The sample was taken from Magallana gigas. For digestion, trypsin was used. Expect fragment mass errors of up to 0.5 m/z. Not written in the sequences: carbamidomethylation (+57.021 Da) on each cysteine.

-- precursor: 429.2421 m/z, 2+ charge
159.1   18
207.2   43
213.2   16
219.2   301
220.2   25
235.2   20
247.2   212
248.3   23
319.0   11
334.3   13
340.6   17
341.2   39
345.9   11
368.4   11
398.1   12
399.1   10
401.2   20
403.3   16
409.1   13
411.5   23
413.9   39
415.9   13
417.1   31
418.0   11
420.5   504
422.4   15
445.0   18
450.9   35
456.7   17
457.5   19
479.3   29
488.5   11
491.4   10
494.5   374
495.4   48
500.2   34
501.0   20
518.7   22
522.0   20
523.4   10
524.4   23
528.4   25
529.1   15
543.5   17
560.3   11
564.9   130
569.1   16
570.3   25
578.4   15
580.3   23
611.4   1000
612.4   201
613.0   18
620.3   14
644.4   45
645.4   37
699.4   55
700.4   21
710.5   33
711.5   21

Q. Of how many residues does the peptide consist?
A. Residue count: 7.

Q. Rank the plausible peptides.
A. FVSYLTK
Conf.: almost certain, 99%

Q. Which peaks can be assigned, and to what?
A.
248.3 y_2
524.4 y_4
611.4 y_5
710.5 y_6
247.2 b_2
711.5 b_6
479.3 b_4-18
219.2 a_2
420.5 precursor-18^2
612.4 y_5 M+1

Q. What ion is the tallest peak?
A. The identity of the m/z 611.4 peak is y_5: the last 5 residues (SYLTK), charge 1+.